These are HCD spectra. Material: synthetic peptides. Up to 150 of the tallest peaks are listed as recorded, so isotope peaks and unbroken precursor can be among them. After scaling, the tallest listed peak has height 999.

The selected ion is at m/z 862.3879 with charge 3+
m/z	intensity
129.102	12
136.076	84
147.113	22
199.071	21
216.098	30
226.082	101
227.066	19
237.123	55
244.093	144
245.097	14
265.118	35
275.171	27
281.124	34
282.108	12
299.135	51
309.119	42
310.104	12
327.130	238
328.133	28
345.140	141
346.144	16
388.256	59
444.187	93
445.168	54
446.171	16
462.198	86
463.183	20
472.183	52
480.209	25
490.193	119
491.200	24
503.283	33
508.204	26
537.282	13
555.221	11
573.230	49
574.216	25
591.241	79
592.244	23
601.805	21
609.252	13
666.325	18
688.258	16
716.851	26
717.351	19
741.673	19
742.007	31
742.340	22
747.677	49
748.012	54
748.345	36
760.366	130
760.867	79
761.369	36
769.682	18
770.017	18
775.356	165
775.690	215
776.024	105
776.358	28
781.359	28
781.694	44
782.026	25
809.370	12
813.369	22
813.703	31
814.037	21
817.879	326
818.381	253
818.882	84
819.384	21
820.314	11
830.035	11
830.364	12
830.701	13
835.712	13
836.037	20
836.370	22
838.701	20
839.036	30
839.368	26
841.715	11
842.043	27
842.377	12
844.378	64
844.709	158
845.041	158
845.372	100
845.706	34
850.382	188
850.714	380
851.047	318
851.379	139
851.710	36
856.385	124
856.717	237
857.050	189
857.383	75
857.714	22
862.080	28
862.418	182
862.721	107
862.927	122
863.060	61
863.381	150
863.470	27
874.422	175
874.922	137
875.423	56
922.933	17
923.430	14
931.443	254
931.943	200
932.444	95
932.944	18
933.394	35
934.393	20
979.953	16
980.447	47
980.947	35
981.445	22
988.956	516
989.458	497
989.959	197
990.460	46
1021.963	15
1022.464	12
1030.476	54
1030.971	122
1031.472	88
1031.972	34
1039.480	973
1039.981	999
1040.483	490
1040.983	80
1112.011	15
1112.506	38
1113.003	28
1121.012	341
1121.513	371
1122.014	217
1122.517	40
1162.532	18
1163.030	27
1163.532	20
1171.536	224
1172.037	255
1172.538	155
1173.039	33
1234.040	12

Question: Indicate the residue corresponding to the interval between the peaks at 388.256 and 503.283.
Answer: For a gap of 115.027, the match is aspartate (D), with residue mass 115.027.

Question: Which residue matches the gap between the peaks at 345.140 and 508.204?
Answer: Between the peaks lies a gap of 163.064, matching tyrosine (Y), for which the residue mass is 163.063.

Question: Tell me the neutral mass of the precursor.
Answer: It is 2584.142 Da, since (m/z − 1.00728) × 3 gives that value.

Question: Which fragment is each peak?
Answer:
147.113 → y1 +K
275.171 → y2 +Q
388.256 → y3 +I
503.283 → y4 +D
537.282 → y9²⁺
601.805 → y10²⁺ +E
666.325 → y11²⁺ +E
716.851 → y12²⁺ +T
760.366 → y13²⁺ +S
817.879 → y14²⁺ +D
874.422 → y15²⁺ +L
931.443 → y16²⁺ +N
988.956 → y17²⁺ +D
1039.480 → y18²⁺ +T
1121.012 → y19²⁺ +Y
747.677 → y19³⁺
1171.536 → y20²⁺ +T
781.359 → y20³⁺
244.093 → b2 +EN
345.140 → b3 +T
508.204 → b4 +Y
609.252 → b5 +T
129.102 → y1-H2O
809.370 → y14-NH3²⁺
922.933 → y16-NH3²⁺
979.953 → y17-H2O²⁺
980.447 → y17-NH3²⁺
1030.476 → y18-H2O²⁺
1030.971 → y18-NH3²⁺
1112.011 → y19-H2O²⁺
1112.506 → y19-NH3²⁺
1162.532 → y20-H2O²⁺
1163.030 → y20-NH3²⁺
226.082 → b2-H2O
227.066 → b2-NH3
327.130 → b3-H2O
490.193 → b4-H2O
591.241 → b5-H2O
820.314 → b7-H2O
933.394 → b8-H2O
216.098 → a2
480.209 → a4
856.385 → precursor-H2O³⁺
856.717 → precursor-NH3³⁺
237.123 → int TY-CO
265.118 → int TY
444.187 → int RGDD
136.076 → immonium Y
245.097 → b2 isotope
328.133 → b3-H2O isotope
346.144 → b3 isotope
491.200 → b4-H2O isotope
592.244 → b5-H2O isotope
717.351 → y12²⁺ isotope
748.012 → y19³⁺ isotope
748.345 → y19³⁺ 2nd isotope
760.867 → y13²⁺ isotope
761.369 → y13²⁺ 2nd isotope
781.694 → y20³⁺ isotope
782.026 → y20³⁺ 2nd isotope
818.381 → y14²⁺ isotope
818.882 → y14²⁺ 2nd isotope
819.384 → y14²⁺ 3rd isotope
857.050 → precursor-NH3³⁺ isotope
857.383 → precursor-NH3³⁺ 2nd isotope
857.714 → precursor-NH3³⁺ 3rd isotope
874.922 → y15²⁺ isotope
875.423 → y15²⁺ 2nd isotope
923.430 → y16-NH3²⁺ isotope
931.943 → y16²⁺ isotope
932.444 → y16²⁺ 2nd isotope
932.944 → y16²⁺ 3rd isotope
934.393 → b8-H2O isotope
980.947 → y17-NH3²⁺ isotope
981.445 → y17-NH3²⁺ 2nd isotope
989.458 → y17²⁺ isotope
989.959 → y17²⁺ 2nd isotope
990.460 → y17²⁺ 3rd isotope
1031.472 → y18-NH3²⁺ isotope
1031.972 → y18-NH3²⁺ 2nd isotope
1039.981 → y18²⁺ isotope
1040.483 → y18²⁺ 2nd isotope
1040.983 → y18²⁺ 3rd isotope
1113.003 → y19-NH3²⁺ isotope
1121.513 → y19²⁺ isotope
1122.014 → y19²⁺ 2nd isotope
1122.517 → y19²⁺ 3rd isotope
1163.532 → y20-NH3²⁺ isotope
1172.037 → y20²⁺ isotope
1172.538 → y20²⁺ 2nd isotope
1173.039 → y20²⁺ 3rd isotope

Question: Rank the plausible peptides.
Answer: {"ENTYTDNLDSTEELERGDDIQK": "99%"}